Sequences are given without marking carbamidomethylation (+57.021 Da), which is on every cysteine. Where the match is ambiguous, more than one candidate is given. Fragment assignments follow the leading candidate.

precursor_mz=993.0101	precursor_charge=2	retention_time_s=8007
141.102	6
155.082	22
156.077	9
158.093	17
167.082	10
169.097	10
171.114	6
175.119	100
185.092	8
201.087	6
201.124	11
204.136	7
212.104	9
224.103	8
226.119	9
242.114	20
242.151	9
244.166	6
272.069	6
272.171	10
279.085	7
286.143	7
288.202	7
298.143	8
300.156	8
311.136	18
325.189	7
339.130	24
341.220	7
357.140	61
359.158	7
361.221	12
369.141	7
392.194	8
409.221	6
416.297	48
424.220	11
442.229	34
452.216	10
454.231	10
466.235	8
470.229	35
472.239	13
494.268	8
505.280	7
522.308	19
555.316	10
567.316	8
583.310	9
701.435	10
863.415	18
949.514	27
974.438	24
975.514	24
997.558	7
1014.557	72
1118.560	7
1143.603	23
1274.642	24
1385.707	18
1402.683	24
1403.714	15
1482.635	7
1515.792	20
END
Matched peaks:
mz,ion
175.119,y1 +R
288.202,y2 +L
416.297,y3 +K
701.435,y6 +AVD
1014.557,y9 +PSE
1143.603,y10 +E
1274.642,y11 +M
1402.683,y12 +Q
1515.792,y13 +I
155.082,b2 +PG
242.114,b3 +S
357.140,b4 +D
470.229,b5 +L
583.310,b6 +I
158.093,y1-NH3
224.103,b3-H2O
339.130,b4-H2O
452.216,b5-H2O
442.229,a5
555.316,a6
167.082,PS-H2O internal
171.114,AV internal
185.092,PS internal
201.087,EA internal
242.151,IQ internal
286.143,AVD internal
300.156,EAV internal
Best candidate: PGSDLIQMEPSEAVDKLR
Conf.: firm, 99%
Also possible: none found
Formula: C84H141N23O30S; Precursor error: +6.1 ppm; Intensity explained: 61%; Neutral mass: 1984.006 Da; Order not shown by the fragments: P1-G2, P10-E12, A13-D15

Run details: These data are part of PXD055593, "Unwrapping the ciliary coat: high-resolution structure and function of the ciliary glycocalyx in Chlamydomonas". Sample: Chlamydomonas reinhardtii. Proteolytic enzyme: trypsin. Which instrument and fragmentation? Q Exactive HF and HCD.